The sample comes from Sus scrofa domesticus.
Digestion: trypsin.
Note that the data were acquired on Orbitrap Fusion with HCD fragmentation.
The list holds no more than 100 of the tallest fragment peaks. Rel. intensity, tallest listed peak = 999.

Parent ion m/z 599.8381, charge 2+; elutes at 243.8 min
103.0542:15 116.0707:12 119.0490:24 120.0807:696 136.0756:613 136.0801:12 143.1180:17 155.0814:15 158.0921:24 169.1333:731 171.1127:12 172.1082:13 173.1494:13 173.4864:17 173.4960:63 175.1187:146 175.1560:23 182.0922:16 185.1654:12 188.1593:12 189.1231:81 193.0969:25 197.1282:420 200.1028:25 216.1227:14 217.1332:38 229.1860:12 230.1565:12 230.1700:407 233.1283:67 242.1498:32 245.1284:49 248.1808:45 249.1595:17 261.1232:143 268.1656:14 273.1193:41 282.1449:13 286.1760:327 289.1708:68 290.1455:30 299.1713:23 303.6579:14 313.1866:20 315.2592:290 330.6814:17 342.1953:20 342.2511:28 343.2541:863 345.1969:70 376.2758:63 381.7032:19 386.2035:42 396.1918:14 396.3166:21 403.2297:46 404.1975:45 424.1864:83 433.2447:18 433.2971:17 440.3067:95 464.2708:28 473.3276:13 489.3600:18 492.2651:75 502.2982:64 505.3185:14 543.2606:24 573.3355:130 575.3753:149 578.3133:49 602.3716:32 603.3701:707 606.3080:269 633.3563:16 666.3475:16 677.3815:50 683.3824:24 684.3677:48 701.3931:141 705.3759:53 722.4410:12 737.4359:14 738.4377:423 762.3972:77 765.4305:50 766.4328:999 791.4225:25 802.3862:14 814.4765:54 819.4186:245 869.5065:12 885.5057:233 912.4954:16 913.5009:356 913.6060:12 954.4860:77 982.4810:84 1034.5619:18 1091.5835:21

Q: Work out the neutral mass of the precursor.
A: 1197.662 Da [(m/z − 1.00728) × 2].

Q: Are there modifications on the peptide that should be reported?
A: Yes, the peptide is modified: a TMT 6/10/11-plex tag on the N-terminus.

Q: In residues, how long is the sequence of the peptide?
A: 8 residues long.

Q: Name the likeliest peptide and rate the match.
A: [TMT6plex]-LPYYFPVA
Probability correct: 0.99
Other candidates: none close

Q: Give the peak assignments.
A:
120.0807 immonium F
136.0756 immonium Y
169.1333 PV-CO internal
171.1127 y2-H2O
189.1231 y2
197.1282 PV internal
217.1332 FP-CO internal
230.1700 tag ion
233.1283 PY-CO internal
245.1284 FP internal
261.1232 PY internal
268.1656 y3-H2O
286.1760 y3
315.2592 a1
343.2541 b1
424.1864 PYY internal
433.2447 y4
440.3067 b2
575.3753 a3
603.3701 b3
738.4377 a4
766.4328 b4
885.5057 a5
913.5009 b5
Looks chimeric with: [TMT6plex]-DFNVGGYIQAVLDR, 3+, precursor 599.32. Ions: y1 175.1187, y2 290.1455, y3 403.2297, b2 492.2651, y4 502.2982, y5 573.3355, b3 606.3080, y6 701.3931, b4 705.3759, b5 762.3972, y7 814.4765, b6 819.4186, b7 982.4810, y9 1034.5619, y10 1091.5835